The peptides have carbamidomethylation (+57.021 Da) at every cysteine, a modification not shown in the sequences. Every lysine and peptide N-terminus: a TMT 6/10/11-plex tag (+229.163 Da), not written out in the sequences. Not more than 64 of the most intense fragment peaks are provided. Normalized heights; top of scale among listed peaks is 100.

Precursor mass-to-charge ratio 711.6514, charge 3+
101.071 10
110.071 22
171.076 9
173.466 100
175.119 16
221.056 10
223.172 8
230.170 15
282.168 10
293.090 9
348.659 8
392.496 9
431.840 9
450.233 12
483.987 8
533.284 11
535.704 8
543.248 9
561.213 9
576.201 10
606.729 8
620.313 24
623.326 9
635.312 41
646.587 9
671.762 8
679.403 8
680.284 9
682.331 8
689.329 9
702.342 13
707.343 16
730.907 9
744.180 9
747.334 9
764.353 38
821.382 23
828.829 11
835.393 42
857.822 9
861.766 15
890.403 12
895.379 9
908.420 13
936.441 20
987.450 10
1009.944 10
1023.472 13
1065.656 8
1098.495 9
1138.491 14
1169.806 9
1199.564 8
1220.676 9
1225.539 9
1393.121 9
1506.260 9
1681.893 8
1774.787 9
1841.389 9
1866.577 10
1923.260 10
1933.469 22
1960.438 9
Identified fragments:
175.119: y1
450.233: y4
635.312: y6
764.353: y7
835.393: y8
936.441: y9
1023.472: y10
1138.491: y11
1225.539: y12
533.284: b3
620.313: b4
707.343: b5
821.382: b6
908.420: b7
747.334: y7-NH3
689.329: b5-H2O
890.403: b7-H2O
101.071: imm. Q
230.170: intact tag
Top candidate: SESSSNSSDSTAEGQSTSR, 99%
Molecular formula: C77[13C]4H134N25[15N]O41; Calculated mass: 2131.9304 Da; Precursor mass error: +0.9 ppm; Explained intensity: 39%; Bonds covered: 13 of 18; Source protein: O-methyltransferase C-terminal domain-containing protein (CTHT_0014040, G0S1L6); Location: 68-86; Measured neutral mass: 2131.932 Da; Residues the ladder does not order: S1-S3, G14-Q15, S16-S18

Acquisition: The sample was taken from Thermochaetoides thermophila. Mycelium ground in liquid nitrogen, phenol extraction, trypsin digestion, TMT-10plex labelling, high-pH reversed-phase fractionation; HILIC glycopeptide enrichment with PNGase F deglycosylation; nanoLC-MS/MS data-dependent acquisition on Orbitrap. Recorded for this sample: strain: CGMCC 3.17990; material: mycelium; medium: CCM medium; time: 3 days growth; temperature: 30, 50 and 55 °C mixed in one TMT set; fraction: 4. Proteolysis was carried out with trypsin. Instrument = Q Exactive Plus; fragmentation = HCD.